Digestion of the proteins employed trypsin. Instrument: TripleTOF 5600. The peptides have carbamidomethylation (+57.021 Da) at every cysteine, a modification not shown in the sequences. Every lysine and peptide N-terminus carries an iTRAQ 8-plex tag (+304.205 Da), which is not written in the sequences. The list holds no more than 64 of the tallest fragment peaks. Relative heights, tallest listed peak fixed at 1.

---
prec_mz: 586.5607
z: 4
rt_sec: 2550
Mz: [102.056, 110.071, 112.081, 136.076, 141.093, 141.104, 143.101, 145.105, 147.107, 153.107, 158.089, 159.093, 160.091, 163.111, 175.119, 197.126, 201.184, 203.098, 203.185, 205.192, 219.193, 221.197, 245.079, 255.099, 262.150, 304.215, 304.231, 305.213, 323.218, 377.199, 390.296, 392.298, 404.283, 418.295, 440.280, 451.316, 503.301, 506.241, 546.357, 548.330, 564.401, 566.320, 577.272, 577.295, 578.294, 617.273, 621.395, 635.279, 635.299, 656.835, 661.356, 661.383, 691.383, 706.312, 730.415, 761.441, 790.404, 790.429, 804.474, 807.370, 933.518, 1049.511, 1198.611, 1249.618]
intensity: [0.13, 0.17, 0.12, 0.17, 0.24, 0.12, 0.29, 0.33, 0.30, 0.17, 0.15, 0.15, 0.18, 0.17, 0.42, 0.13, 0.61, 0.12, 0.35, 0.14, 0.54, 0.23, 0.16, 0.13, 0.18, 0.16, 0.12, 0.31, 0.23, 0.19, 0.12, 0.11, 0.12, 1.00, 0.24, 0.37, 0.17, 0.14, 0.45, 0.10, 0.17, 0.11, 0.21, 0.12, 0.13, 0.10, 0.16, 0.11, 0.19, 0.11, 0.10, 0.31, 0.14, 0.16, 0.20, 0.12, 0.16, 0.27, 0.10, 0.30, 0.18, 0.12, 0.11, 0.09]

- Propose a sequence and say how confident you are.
  LQDEIQNMKEEMAR
Posterior probability: 99%

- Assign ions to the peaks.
  175.119 y1+, 377.199 y3+, 506.241 y4+, 635.279 y5+, 1198.611 y7+, 656.835 y8++, 418.295 b1+, 546.357 b2+, 661.383 b3+, 790.429 b4+, 158.089 y1-NH3+, 617.273 y5-H2O+, 390.296 a1+, 102.056 E immonium, 305.213 intact tag

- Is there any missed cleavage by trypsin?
  Yes, 1: after K9.

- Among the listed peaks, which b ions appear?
  b1, b2, b3 and b4.

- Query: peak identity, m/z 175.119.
  The annotation at m/z 175.119 is y1+, which stands for the last residue (R), charge 1+.

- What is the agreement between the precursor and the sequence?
  Theory gives m/z 586.5619; the error is then -2.0 ppm.